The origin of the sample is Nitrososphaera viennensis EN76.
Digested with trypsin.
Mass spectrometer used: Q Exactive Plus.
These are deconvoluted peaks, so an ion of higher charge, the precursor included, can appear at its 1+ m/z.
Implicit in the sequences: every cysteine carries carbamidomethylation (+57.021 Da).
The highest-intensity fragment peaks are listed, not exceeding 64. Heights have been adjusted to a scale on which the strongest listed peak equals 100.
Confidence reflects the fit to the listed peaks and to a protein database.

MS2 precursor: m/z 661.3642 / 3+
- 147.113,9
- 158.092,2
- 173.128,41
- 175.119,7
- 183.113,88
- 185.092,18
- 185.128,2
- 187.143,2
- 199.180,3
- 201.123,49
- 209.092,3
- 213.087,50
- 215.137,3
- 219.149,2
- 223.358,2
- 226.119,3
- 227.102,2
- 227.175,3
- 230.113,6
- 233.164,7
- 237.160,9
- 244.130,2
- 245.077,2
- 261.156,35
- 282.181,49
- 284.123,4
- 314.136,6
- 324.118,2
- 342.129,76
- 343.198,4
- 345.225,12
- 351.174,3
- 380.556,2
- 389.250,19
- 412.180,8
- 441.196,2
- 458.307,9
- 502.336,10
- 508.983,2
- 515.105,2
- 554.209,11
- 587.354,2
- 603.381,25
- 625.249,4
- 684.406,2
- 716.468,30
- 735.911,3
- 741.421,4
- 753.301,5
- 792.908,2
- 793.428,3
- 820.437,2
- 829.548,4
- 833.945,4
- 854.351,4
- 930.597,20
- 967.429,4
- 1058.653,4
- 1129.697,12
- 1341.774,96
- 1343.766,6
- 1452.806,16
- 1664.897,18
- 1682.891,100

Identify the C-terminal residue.
Lysine, K.

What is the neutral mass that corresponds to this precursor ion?
The expression (m/z − 1.00728) × 3 evaluates to 1981.071 Da.

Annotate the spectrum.
y1 +K	147.113
y2 +N	261.156
y3 +K	389.250
y4 +L	502.336
y5 +T	603.381
y6 +L	716.468
y7 +L	829.548
y8 +T	930.597
y9 +Q	1058.653
y10 +A	1129.697
y12 +PD	1341.774
y13(2+) +E	735.911
y14(2+) +D	793.428
y15 +P	1682.891
b2 +VT	201.123
y2-NH3	244.130
y13-H2O	1452.806
y15-H2O	1664.897
b2-H2O	183.113
b3-H2O	282.181
a2	173.128
internal PD-CO	185.092
internal TL-CO	187.143
internal LL-CO	199.180
internal EP-H2O	209.092
internal PD	213.087
internal TL	215.137
internal EP	227.102
internal LL	227.175
internal QT	230.113
internal DE	245.077
internal PDA	284.123
internal PDE-H2O	324.118
internal PDE	342.129
internal QTL	343.198
internal PDAQ	412.180
internal VPDE	441.196
internal PDEPD	554.209
internal PDEPDA	625.249

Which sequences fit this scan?
VTVPDEPDAQTLLTLKNK (0.99)

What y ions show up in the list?
y1, y2, y3, y4, y5, y6, y7, y8, y9, y10, y12, y13, y14 and y15.

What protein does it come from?
Multifunctional fusion protein (rpoA, A0A060HJ87), residues 1131 to 1148.